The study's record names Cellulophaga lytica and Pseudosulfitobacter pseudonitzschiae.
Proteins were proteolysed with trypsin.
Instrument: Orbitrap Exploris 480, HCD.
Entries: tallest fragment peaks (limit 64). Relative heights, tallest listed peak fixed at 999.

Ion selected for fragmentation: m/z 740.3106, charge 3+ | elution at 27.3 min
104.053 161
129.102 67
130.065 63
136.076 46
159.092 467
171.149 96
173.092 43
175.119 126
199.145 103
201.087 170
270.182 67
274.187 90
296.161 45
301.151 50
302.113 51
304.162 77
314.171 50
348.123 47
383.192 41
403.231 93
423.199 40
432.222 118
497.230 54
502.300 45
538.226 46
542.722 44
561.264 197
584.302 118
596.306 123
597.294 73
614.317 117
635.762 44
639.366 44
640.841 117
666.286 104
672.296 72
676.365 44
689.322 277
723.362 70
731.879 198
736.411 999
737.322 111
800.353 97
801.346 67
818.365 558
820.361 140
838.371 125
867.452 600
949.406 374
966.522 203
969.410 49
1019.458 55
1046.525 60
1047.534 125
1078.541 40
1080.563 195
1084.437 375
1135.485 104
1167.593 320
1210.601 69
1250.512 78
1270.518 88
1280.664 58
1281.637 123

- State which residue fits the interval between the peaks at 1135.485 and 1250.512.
  The gap comes to 115.027. The residue that fits is aspartate (D), residue mass 115.027.

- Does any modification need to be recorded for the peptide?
  None.

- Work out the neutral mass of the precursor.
  Taking the proton mass 1.00728 off the m/z and then multiplying by 3 gives 2217.910 Da.

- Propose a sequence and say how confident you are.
  GEVHDGAATMDWMEQEQER
How sure: 0.99

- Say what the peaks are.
  y1 +R 175.12
y2 +E 304.16
y3 +Q 432.22
y4 +E 561.26
y5 +Q 689.32
y6 +E 818.37
y7 +M 949.41
y8 +W 1135.49
y9 +D 1250.51
b4 423.20
b5 +D 538.23
b7 +GA 666.29
b8 +A 737.32
b9 +T 838.37
b10 +M 969.41
b11 +D 1084.44
b11²⁺ 542.72
b12 +W 1270.52
b12²⁺ 635.76
y5-NH3 672.30
y6-H2O 800.35
y6-NH3 801.35
b9-H2O 820.36
internal AT 173.09
internal GAAT 301.15
internal DW 302.11
internal TMD 348.12
immonium M 104.05
immonium W 159.09

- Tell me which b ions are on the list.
  b4, b5, b7, b8, b9, b10, b11 and b12.